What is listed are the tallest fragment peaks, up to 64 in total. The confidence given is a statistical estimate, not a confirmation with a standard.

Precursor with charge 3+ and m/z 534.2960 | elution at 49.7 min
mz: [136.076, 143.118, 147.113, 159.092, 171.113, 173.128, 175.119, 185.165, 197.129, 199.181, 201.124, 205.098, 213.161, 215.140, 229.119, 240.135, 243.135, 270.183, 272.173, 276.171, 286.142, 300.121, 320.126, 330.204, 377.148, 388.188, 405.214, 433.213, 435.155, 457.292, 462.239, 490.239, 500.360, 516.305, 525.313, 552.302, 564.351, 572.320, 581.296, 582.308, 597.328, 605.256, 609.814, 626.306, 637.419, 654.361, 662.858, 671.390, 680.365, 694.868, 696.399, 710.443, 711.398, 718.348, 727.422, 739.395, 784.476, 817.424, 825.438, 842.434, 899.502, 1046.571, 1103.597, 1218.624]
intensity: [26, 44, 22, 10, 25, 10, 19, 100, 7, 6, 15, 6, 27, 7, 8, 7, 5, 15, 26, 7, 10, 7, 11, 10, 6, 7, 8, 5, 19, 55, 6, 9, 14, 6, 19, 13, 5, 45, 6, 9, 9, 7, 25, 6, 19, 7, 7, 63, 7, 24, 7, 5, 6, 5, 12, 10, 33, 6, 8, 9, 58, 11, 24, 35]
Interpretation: LVGIN(+0.98)GFDIVDGKPR
Conf.: near certain
Runners-up: -
Modified residues: deamidation on N5; Mass error: +2.6 ppm; Explained intensity: 68%; Backbone bonds with an ion: 12 of 14; Residues the ladder does not order: L1-V2, G12-K13
Explained peaks:
175.119 → y1
272.173 → y2
457.292 → y4
572.320 → y5
671.390 → y6
784.476 → y7
899.502 → y8
1046.571 → y9
1103.597 → y10
552.302 → y10(2+)
1218.624 → y11
609.814 → y11(2+)
694.868 → y13(2+)
213.161 → b2
270.183 → b3
817.424 → b8
654.361 → y6-NH3
185.165 → a2
143.118 → GI-CO internal
171.113 → GI internal
201.124 → IN(+0.98)-CO internal
205.098 → GF internal
229.119 → IN(+0.98) internal
286.142 → GIN(+0.98) internal
320.126 → N(+0.98)GF internal
433.213 → IN(+0.98)GF internal
435.155 → N(+0.98)GFD internal

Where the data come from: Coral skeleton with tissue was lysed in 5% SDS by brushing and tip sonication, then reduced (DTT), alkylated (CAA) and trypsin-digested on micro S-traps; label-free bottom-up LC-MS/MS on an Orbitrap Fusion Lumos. Sample details: organism: Pseudodiploria clivosa; material: coral nubbin (tissue with skeleton). The proteins were cleaved with trypsin. The mass spectrometer used for acquisition was Orbitrap Fusion Lumos.